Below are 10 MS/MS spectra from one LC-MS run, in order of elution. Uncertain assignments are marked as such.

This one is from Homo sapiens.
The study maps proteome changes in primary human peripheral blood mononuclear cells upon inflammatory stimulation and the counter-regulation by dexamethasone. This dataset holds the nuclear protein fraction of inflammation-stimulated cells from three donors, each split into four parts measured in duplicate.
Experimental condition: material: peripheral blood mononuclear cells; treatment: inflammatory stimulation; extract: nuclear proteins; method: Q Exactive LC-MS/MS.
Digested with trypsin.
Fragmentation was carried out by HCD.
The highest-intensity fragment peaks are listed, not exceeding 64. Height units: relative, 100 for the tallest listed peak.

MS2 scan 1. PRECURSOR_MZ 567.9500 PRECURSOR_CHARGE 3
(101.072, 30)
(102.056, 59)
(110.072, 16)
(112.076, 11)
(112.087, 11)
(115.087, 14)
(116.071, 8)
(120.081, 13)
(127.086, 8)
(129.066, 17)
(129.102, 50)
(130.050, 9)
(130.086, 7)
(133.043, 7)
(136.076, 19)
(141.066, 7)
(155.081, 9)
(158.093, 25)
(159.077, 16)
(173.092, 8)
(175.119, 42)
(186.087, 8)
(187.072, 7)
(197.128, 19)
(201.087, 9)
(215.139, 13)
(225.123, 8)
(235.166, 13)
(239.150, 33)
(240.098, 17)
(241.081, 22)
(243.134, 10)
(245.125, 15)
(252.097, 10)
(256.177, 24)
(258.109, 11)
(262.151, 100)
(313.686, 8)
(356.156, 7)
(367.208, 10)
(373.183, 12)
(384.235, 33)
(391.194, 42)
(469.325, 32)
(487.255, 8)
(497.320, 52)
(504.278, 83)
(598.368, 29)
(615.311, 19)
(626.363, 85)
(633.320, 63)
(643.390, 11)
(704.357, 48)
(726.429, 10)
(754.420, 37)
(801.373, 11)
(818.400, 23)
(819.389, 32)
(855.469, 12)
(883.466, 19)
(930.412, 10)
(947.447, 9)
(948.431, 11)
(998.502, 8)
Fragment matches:
ion	m/z
y1	175.12
y2	262.15
y3	391.19
y4	504.28
y5	633.32
y6	704.36
y7	819.39
y8	948.43
b2	256.18
b3	384.24
b4	497.32
b5	626.36
b5++	313.69
b6	754.42
b7	883.47
y1-NH3	158.09
y2-NH3	245.13
y3-H2O	373.18
y4-NH3	487.26
y5-H2O	615.31
y7-H2O	801.37
y8-H2O	930.41
b2-NH3	239.15
b2-NH3++	120.08
b3-NH3	367.21
a4	469.33
a5	598.37
a6	726.43
a7	855.47
int(N[Deamidated]A-CO)	159.08
int(AE-CO)	173.09
int(N[Deamidated]A)	187.07
int(AE)	201.09
int(LE-CO)	215.14
int(LE-H2O)	225.12
int(EQ-H2O)	240.10
int(LE)	243.13
int(EQ)	258.11
Imm-Q	101.07
Imm-E	102.06
Imm-R-NH3	112.09
First choice: VRQLEQEN[Deamidated]AELESR - 0.95
Precursor error: -2.8 ppm
Bonds covered: 12 of 13

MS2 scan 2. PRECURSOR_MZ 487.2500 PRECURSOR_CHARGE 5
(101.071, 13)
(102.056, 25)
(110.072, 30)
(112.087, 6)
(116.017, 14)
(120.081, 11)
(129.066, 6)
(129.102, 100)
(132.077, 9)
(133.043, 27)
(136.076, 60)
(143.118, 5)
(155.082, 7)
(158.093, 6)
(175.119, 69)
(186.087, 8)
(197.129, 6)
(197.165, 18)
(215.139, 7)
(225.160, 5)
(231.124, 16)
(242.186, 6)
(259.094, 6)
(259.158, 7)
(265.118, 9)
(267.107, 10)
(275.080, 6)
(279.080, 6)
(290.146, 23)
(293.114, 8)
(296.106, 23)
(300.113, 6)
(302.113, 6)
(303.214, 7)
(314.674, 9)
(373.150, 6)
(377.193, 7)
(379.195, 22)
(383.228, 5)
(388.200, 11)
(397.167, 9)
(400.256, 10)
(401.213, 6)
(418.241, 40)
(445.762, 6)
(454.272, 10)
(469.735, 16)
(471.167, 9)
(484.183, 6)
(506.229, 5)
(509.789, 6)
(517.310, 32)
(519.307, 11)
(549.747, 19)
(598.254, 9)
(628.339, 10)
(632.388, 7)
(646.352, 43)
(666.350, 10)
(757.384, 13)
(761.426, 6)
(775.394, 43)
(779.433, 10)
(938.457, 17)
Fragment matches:
ion	m/z
y1	175.12
y2	290.15
y3	418.24
y4	517.31
y4++	259.16
y5	646.35
y6	775.39
y6++	388.20
y7	938.46
y7++	469.74
y8++	549.75
b2	242.19
b4	400.26
b8++	454.27
y1-NH3	158.09
y3-NH3	401.21
y5-H2O	628.34
y5-H2O++	314.67
y6-H2O	757.38
y6-H2O++	379.20
y9-H2O++	598.25
b2-NH3	225.16
b4-NH3	383.23
b8-NH3++	445.76
int(LT-H2O)	197.13
int(LT)	215.14
int(EE)	259.09
int(YE-CO)	265.12
int(HE)	267.11
int(YE)	293.11
Imm-Q	101.07
Imm-E	102.06
Imm-H	110.07
Imm-R-NH3	112.09
Imm-C(cam)	133.04
Imm-Y	136.08
First choice: KLTGIKHELQAN[Deamidated]C[Carbamidomethyl]YEEVKDR - 0.60; or KLTGIKHELQ[Deamidated]ANC[Carbamidomethyl]YEEVKDR - 0.30; or KLTGIKHELQANC[Carbamidomethyl]YEEVKDR with an M+1 precursor - 0.10

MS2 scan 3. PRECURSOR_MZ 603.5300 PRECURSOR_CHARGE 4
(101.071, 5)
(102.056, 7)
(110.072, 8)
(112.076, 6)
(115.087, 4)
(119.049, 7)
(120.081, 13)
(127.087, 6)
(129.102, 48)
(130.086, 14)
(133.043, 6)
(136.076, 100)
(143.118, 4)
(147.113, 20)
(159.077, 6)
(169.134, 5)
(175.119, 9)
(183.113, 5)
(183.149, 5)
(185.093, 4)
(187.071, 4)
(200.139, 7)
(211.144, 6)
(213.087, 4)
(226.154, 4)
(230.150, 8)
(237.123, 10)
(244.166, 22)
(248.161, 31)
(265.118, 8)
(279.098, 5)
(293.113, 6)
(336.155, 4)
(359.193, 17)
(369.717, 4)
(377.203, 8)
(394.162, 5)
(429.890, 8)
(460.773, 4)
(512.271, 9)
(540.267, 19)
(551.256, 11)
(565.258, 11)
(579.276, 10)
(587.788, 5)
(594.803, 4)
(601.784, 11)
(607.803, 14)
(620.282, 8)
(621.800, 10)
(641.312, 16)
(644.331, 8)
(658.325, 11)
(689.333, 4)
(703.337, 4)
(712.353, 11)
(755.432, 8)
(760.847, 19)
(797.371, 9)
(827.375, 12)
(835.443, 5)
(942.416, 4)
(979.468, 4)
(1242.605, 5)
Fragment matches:
ion	m/z
y1	147.11
y2	248.16
y3	377.20
y4	540.27
y5	641.31
y6	712.35
y7	827.38
y10++	587.79
y1-H2O	129.10
y1-NH3	130.09
y2-H2O	230.15
y3-H2O	359.19
y10-NH3++	579.28
int(ATY)	336.16
int(TYE)	394.16
Imm-E	102.06
Imm-C(cam)	133.04
Imm-Y	136.08
First choice: [Acetyl]-M[Oxidation]LPDKDC[Carbamidomethyl]RYALYDATYETK - 0.90
Precursor error: +3.6 ppm
Bonds covered: 8 of 18

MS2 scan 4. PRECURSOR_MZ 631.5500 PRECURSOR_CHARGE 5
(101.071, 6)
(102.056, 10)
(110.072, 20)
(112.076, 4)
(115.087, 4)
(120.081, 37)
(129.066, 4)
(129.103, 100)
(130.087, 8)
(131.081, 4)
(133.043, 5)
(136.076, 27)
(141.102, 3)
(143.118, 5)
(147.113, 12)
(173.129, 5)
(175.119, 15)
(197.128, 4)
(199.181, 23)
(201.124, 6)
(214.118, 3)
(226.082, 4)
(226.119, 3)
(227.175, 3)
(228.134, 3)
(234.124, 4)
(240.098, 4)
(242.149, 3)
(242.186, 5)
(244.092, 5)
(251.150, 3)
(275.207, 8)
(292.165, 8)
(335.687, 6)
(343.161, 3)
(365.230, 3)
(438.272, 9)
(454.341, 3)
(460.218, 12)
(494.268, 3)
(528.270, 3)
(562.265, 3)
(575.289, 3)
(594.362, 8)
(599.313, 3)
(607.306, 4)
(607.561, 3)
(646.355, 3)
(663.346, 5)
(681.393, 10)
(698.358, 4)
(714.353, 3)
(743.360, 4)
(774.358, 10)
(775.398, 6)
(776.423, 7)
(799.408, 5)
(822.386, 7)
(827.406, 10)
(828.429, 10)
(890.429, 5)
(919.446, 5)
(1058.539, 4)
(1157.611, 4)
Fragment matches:
ion	m/z
y1	147.11
y2	275.21
y3	438.27
y5	594.36
y6	681.39
y9	1058.54
y10	1157.61
y13++	776.42
b2	227.18
b4	454.34
y1-H2O	129.10
y1-NH3	130.09
a2	199.18
int(NVE)	343.16
int(KVH)	365.23
Imm-Q	101.07
Imm-E	102.06
Imm-H	110.07
Imm-F	120.08
Imm-Y	136.08
First choice: LIKVHLDKAQQNNVEHKVETFSGVYKK with an M+1 precursor - 0.80

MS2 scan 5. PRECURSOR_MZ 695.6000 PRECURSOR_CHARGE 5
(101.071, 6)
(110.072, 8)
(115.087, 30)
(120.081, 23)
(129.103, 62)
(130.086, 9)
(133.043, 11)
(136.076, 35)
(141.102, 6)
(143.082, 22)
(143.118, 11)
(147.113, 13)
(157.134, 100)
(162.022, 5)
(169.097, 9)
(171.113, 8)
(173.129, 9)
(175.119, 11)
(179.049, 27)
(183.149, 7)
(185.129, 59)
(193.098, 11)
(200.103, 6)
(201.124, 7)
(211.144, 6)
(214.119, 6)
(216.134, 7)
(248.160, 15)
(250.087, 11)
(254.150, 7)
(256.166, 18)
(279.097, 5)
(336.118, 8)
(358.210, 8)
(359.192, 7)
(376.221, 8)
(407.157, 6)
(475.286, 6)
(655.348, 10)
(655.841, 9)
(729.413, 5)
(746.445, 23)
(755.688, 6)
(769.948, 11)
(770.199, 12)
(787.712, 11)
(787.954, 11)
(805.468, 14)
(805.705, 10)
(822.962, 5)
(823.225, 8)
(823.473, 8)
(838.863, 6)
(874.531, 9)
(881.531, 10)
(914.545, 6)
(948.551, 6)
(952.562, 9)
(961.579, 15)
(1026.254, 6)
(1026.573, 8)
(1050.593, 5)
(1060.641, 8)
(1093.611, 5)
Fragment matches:
ion	m/z
y1	147.11
y2	248.16
y3	376.22
y4	475.29
y7	746.45
y8	874.53
y9	961.58
y10	1060.64
y24+++	881.53
y25+++	914.55
y28+++	1026.25
b2	185.13
b3	256.17
y1-H2O	129.10
y1-NH3	130.09
y3-H2O	358.21
y3-NH3	359.19
y7-NH3	729.41
a2	157.13
int(AA-CO)	115.09
int(AA)	143.08
int(LG-CO)	143.12
int(LG)	171.11
int(SL-CO)	173.13
int(AAG)	200.10
int(SL)	201.12
int(AAA)	214.12
int(KS)	216.13
int(YD)	279.10
int(GYD)	336.12
int(AGYD)	407.16
Imm-Q	101.07
Imm-Y	136.08
First choice: ALAAAGYDVEKN[Deamidated]NSRIKLGLKSLVSKGTLVQTK - 0.35; or ALAAAGYDVEKNN[Deamidated]SRIKLGLKSLVSKGTLVQTK - 0.20; or ALAAAGYDVEKNN[Deamidated]SRIKLGIKSLVSKGTLVQTK - 0.20; or ALAAAGYDVEKNNSRIKLGLKSLVSKGTLVQTK with an M+1 precursor - 0.10

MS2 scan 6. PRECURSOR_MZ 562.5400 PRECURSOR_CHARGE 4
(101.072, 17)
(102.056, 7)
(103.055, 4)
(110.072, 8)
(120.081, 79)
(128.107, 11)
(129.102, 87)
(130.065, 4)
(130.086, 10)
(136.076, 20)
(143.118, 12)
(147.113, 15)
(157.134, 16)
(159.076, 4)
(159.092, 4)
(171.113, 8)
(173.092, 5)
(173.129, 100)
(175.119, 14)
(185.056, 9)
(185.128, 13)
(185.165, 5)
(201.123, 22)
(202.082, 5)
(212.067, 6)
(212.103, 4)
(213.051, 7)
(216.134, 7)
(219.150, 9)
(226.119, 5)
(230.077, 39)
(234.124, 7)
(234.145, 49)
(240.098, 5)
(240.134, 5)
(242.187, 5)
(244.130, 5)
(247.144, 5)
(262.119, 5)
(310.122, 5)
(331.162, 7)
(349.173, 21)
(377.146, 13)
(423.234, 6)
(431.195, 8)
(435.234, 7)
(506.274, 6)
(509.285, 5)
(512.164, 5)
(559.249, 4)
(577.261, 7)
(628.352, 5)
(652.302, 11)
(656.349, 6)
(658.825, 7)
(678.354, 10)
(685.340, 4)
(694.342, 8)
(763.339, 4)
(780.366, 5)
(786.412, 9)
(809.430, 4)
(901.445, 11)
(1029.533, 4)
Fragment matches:
ion	m/z
y1	147.11
y2	234.15
y3	349.17
y8	901.45
y9	1029.53
y12++	658.83
y13++	694.34
y15++	786.41
b2	201.12
b5	577.26
y1-H2O	129.10
y1-NH3	130.09
y2-H2O	216.13
y3-H2O	331.16
y9-H2O++	506.27
y13-H2O++	685.34
b5-H2O	559.25
a2	173.13
int(VA-CO)	143.12
int(AL-CO)	157.13
int(TG)	159.08
int(VA)	171.11
int(AT)	173.09
int(AL)	185.13
int(DN-CO)	202.08
int(FV-CO)	219.15
int(DN)	230.08
int(NF-CO)	234.12
int(KN[Deamidated])	244.13
int(FV)	247.14
int(NF)	262.12
int(DNF)	377.15
Imm-E	102.06
Imm-F	120.08
Imm-Y	136.08
First choice: TVDNFVALATGEKGFGYKN[Deamidated]SK - 0.99
Precursor error: +4.0 ppm
Bonds covered: 10 of 20

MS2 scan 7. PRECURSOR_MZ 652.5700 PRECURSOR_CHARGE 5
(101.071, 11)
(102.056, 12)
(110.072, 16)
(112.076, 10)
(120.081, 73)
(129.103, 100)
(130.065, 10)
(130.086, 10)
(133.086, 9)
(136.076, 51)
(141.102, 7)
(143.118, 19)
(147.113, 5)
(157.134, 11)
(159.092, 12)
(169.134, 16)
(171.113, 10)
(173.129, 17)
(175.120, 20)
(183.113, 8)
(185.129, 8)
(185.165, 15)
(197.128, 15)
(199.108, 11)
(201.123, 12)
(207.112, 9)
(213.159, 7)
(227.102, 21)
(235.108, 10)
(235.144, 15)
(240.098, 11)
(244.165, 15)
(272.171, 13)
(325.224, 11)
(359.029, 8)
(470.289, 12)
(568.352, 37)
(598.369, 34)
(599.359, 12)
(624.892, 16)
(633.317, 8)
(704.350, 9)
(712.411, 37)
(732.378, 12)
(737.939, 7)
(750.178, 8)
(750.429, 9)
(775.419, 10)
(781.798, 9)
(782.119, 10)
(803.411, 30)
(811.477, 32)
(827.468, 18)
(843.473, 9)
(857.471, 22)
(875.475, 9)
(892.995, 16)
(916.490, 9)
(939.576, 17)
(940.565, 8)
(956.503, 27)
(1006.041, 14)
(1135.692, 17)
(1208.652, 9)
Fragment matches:
ion	m/z
y1	175.12
y2	272.17
y5	598.37
y6	712.41
y7	811.48
y8	939.58
y8++	470.29
y10	1135.69
y10++	568.35
y11++	624.89
y13++	737.94
y21+++	781.80
b7	732.38
b8	803.41
b9	916.49
b16++	857.47
b17++	893.00
b19++	1006.04
a2	235.14
a8	775.42
int(PVK)	325.22
Imm-Q	101.07
Imm-E	102.06
Imm-Y	136.08
First choice: VYGRNAAALSQALRLEAPELPVKVNPTKPR - 0.90
Precursor error: -6.9 ppm
Bonds covered: 13 of 29

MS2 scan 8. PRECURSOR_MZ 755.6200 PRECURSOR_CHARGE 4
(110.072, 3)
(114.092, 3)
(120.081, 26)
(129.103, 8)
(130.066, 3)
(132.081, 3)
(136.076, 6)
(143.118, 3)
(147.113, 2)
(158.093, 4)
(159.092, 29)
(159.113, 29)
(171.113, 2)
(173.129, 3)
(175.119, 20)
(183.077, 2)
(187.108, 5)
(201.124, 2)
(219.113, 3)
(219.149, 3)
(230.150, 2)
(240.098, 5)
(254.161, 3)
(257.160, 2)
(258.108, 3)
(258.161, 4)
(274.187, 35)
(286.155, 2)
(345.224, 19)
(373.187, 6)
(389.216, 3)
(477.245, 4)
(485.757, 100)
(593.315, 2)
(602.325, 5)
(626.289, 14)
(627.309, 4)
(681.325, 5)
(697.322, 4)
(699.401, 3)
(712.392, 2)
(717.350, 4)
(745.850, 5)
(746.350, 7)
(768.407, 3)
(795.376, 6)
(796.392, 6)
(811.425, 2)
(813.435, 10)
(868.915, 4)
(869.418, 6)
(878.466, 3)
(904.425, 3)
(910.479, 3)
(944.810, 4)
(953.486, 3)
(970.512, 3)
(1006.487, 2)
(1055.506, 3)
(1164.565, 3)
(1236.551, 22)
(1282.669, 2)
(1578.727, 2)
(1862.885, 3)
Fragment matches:
ion	m/z
y1	175.12
y2	274.19
y3	345.22
y6	602.33
y7	717.35
y9	970.51
y9++	485.76
y12++	681.33
y13++	745.85
y14++	795.38
y15++	868.92
y16++	904.43
y18++	1006.49
y25+++	944.81
b2	187.11
b3	373.19
b6	699.40
b7	813.44
b8	910.48
b12	1282.67
y1-NH3	158.09
y2-NH3	257.16
y9-NH3	953.49
y9-NH3++	477.25
a2	159.11
int(VA-CO)	143.12
int(VA)	171.11
int(FA)	219.11
int(PR)	254.16
int(DAA)	258.11
int(VW-CO)	258.16
int(VW)	286.16
int(PRDAAD)	626.29
Imm-F	120.08
Imm-W	159.09
y13++ isotope	746.35
y15++ isotope	869.42
First choice: SVWVARNPPGFAFVEFEDPRDAADAVR with an M+1 precursor - 0.90
Bonds covered: 17 of 26

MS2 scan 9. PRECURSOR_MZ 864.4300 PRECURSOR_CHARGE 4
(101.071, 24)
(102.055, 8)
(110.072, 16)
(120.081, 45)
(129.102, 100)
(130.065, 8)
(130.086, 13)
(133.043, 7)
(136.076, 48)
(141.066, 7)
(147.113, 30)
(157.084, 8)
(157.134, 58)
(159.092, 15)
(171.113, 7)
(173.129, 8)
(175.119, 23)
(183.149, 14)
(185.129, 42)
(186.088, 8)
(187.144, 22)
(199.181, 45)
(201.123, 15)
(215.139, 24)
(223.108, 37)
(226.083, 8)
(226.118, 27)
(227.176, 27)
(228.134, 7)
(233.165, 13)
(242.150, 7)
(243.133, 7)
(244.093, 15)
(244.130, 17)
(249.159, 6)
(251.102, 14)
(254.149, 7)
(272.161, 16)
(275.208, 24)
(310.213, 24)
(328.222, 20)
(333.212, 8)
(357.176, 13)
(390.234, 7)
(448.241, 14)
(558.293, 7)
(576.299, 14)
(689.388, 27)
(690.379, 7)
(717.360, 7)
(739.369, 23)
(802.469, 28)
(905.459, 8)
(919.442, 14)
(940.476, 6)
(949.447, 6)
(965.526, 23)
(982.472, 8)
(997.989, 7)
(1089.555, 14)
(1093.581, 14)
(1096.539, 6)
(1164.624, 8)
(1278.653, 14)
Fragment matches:
ion	m/z
y1	147.11
y2	275.21
y3	390.23
y5	739.37
y8	1096.54
y16++	997.99
b2	185.13
b3	272.16
y1-H2O	129.10
y1-NH3	130.09
b3-H2O	254.15
a2	157.13
int(LEN)	357.18
Imm-Q	101.07
Imm-E	102.06
Imm-Y	136.08
Imm-W	159.09
First choice: LASYLDKVQALEEANNDLENKIQ[Deamidated]DWYDKK - 0.20; or LASYLDKVQALEEANNDLEN[Deamidated]KIQDWYDKK - 0.20; or LASYLDKVQALEEANN[Deamidated]DLENKIQDWYDKK - 0.20; or LASYLDKVQALEEAN[Deamidated]NDLENKIQDWYDKK - 0.20

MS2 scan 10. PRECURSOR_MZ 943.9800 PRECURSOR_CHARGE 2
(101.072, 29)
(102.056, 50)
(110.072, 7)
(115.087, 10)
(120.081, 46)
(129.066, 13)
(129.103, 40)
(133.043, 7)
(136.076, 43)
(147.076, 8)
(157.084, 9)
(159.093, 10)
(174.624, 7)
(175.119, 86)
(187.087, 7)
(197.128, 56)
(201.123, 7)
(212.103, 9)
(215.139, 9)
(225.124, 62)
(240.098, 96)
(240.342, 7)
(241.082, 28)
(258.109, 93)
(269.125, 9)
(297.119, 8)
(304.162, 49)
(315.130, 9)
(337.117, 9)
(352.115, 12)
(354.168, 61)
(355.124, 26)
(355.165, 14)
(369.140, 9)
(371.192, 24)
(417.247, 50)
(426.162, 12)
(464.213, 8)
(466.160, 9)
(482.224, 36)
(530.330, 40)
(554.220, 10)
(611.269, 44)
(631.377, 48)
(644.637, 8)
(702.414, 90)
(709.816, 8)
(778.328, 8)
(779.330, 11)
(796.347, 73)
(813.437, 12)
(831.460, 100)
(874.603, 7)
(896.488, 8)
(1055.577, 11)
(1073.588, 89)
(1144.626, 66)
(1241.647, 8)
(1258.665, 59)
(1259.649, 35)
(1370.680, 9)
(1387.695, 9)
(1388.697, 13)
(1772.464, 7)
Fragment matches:
ion	m/z
y1	175.12
y2	304.16
y3	417.25
y4	530.33
y5	631.38
y6	702.41
y7	831.46
y9	1073.59
y10	1144.63
y11	1258.67
y12	1387.70
b3	371.19
y7-H2O	813.44
y9-H2O	1055.58
y11-NH3	1241.65
y12-NH3	1370.68
b2-NH3	225.12
b3-NH3	354.17
b4-NH3	482.22
b5-NH3	611.27
b7-NH3	796.35
a1	101.07
int(TL-H2O)	197.13
int(TL)	215.14
int(EQ-H2O)	240.10
int(EQ)	258.11
int(ENA-H2O)	297.12
int(ENA)	315.13
Imm-E	102.06
y12 isotope	1388.70
First choice: QLEQENAELEATLLER with an M+1 precursor - 0.90
Bonds covered: 12 of 15